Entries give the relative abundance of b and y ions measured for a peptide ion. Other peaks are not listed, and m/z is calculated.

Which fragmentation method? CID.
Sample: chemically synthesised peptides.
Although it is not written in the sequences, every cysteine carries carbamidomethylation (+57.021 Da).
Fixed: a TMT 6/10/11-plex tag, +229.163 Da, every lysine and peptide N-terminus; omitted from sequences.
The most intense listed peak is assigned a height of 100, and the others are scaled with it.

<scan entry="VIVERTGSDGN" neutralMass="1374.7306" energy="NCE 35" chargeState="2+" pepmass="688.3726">
<mass>593.84 622.35 670.43 329.24 1047.51 442.32 536.32 413.77 541.39 706.31 934.42</mass>
<intensity>100 4 4 3 3 2 2 1 1 1 1</intensity>
<assignment>"b9(2+)" "b10(2+)" "b4" "b1" "y10" "b2" "b8(2+)" "b5(2+)" "b3" "y7" "y9"</assignment>
</scan>

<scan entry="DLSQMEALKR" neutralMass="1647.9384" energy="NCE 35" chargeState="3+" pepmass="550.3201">
<mass>358.75 737.92 652.88 673.37 933.45 345.20 804.41 596.34 458.28 175.12 1004.49 716.50 545.31 645.46 423.27 488.79 532.38 1117.58 266.69 323.23 845.54 976.58</mass>
<intensity>100 64 50 41 36 21 17 15 12 11 8 6 5 5 3 3 3 3 2 2 2 2</intensity>
<assignment>"y4(2+)" "b9(2+)" "y9(2+)" "b4" "b6" "b1" "b5" "y8(2+)" "b2" "y1" "b7" "y4" "b3" "y3" "y5(2+)" "y6(2+)" "y2" "b8" "y2(2+)" "y3(2+)" "y5" "y6"</assignment>
</scan>

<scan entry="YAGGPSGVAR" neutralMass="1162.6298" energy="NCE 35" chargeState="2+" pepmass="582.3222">
<mass>771.41 989.53 393.23 700.37 819.42 918.49 464.27 521.29 762.40 175.12 643.35 402.25 489.28 246.16 345.22 586.33 675.37 578.31</mass>
<intensity>100 55 52 51 50 49 33 25 15 13 13 6 4 3 2 2 2 1</intensity>
<assignment>"y9" "b9" "b1" "y8" "b7" "b8" "b2" "b3" "b6" "y1" "y7" "y4" "y5" "y2" "y3" "y6" "b5" "b4"</assignment>
</scan>

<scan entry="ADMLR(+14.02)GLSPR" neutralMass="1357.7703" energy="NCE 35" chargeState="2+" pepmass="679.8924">
<mass>472.29 416.23 529.31 943.55 592.84 544.31 660.36 1000.58 1184.67 830.48 1087.61 301.21 887.50 415.74 547.27 272.17 359.20 699.43 500.79 812.51 1058.58 444.25</mass>
<intensity>100 46 37 36 18 13 11 11 10 8 8 7 7 6 6 5 5 4 3 3 3 2</intensity>
<assignment>"y4" "b2" "y5" "y8" "b9(2+)" "b8(2+)" "b4" "b7" "b9" "b5" "b8" "b1" "b6" "b5(2+)" "b3" "y2" "y3" "y6" "b7(2+)" "y7" "y9" "b6(2+)"</assignment>
</scan>

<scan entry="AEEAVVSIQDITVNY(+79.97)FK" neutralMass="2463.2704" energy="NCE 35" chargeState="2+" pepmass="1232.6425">
<mass>1193.62 828.47 729.40 1636.82 1271.67 1080.53 880.42 630.33 1384.75 915.50 1156.64 559.29 1308.64 979.49 1735.89 1549.79 430.25 376.28 523.34 1485.80 766.37 1028.58 1834.96 1584.87 1698.91 1905.99 1082.54 917.98 953.50 1941.94 1018.02 1436.70 654.83 818.91 868.45</mass>
<intensity>100 77 61 61 59 54 46 43 34 30 29 26 25 23 23 15 13 12 11 11 9 9 9 8 7 6 5 4 4 4 3 3 2 2 2</intensity>
<assignment>"y7" "b6" "b5" "y11" "b10" "y6" "y4" "b4" "b11" "b7" "b9" "b3" "y8" "y5" "y12" "y10" "b2" "y1" "y2" "b12" "y3" "b8" "y13" "b13" "b14" "y14" "y16(2+)" "y13(2+)" "y14(2+)" "b15" "y15(2+)" "y9" "y8(2+)" "y11(2+)" "y12(2+)"</assignment>
</scan>